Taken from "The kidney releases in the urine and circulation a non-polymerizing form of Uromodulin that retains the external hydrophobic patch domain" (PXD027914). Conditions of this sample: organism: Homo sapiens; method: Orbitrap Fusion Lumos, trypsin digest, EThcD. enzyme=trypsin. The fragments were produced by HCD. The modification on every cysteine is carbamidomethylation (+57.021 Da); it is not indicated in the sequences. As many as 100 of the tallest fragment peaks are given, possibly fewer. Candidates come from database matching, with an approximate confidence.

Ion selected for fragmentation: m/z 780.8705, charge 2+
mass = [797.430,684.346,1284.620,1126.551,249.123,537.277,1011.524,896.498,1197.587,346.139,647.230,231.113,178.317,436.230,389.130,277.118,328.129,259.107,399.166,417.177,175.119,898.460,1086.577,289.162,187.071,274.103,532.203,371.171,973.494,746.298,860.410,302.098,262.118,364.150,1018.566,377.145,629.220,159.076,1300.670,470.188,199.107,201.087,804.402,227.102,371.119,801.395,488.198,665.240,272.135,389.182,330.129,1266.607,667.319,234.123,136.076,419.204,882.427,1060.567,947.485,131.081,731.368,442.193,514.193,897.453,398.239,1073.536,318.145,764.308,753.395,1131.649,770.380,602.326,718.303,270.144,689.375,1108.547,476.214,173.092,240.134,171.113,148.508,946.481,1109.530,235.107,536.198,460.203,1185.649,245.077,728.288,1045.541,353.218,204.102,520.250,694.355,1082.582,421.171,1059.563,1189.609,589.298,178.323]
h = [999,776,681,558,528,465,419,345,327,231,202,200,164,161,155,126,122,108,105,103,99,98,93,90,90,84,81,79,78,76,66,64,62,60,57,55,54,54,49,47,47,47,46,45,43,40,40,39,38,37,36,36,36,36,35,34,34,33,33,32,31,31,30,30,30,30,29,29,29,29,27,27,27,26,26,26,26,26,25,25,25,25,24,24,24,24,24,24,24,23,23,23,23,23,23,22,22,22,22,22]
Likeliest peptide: EFSADDVLFTFNR
Estimated probability: 99%
Close rivals: none
Modified residues: none
Theoretical neutral mass: 1559.7256 Da
Bonds covered: 11 of 12
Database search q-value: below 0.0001
Precursor neutral mass: 1559.726 Da
Annotated peaks:
| m/z | ion |
|---|---|
| 797.430 | y6 |
| 684.346 | y5 |
| 1284.620 | y11 |
| 1126.551 | y9 |
| 249.123 | a2 |
| 537.277 | y4 |
| 1011.524 | y8 |
| 896.498 | y7 |
| 1197.587 | y10 |
| 346.139 | b3-H2O |
| 647.230 | b6-H2O |
| 436.230 | y3 |
| 389.130 | internal-SADD |
| 277.118 | b2 |
| 259.107 | b2-H2O |
| 417.177 | b4-H2O |
| 175.119 | y1 |
| 289.162 | y2 |
| 187.071 | internal-AD |
| 274.103 | internal-SAD |
| 532.203 | b5-H2O |
| 746.298 | b7-H2O |
| 302.098 | internal-ADD |
| 262.118 | internal-FN |
| 364.150 | b3 |
| 159.076 | internal-SA |
| 665.240 | b6 |
| 272.135 | y2-NH3 |
| 330.129 | internal-DDV |
| 1266.607 | y11-H2O |
| 667.319 | y5-NH3 |
| 234.123 | internal-FN-CO |
| 419.204 | y3-NH3 |
| 131.081 | internal-SA-CO |
| 764.308 | b7 |
| 1108.547 | y9-H2O |
| 1109.530 | y9-NH3 |
| 235.107 | internal-FS |
| 520.250 | y4-NH3 |
| 421.171 | internal-FSAD |